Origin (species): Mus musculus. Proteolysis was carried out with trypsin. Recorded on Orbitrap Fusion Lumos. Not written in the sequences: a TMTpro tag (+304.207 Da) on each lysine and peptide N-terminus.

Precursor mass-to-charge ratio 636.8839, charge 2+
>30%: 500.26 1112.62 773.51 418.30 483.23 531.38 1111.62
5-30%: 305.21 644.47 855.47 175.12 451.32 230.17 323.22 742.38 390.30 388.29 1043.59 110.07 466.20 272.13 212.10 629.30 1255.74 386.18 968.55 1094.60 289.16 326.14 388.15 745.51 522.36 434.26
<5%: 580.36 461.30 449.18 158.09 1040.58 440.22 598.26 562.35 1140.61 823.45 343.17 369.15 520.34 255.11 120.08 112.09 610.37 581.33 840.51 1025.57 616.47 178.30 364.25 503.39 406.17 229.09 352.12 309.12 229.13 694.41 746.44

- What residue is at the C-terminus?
  Arginine, R.

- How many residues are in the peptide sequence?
  8 residues long.

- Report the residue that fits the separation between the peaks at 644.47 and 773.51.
  Taking the difference yields 129.04, in agreement with glutamate (E), residue mass 129.04.

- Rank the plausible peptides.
  LILEPNNR (almost certain, 99%)

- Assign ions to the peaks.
  175.12	y_1
289.16	y_2
500.26	y_4
629.30	y_5
742.38	y_6
855.47	y_7
418.30	b_1
531.38	b_2
644.47	b_3
773.51	b_4
158.09	y_1-NH3
272.13	y_2-NH3
386.18	y_3-NH3
483.23	y_4-NH3
390.30	a_1
503.39	a_2
616.47	a_3
745.51	a_4
212.10	int(PN)
229.09	int(NN)
326.14	int(PNN)
112.09	imm R-NH3
305.21	whole tag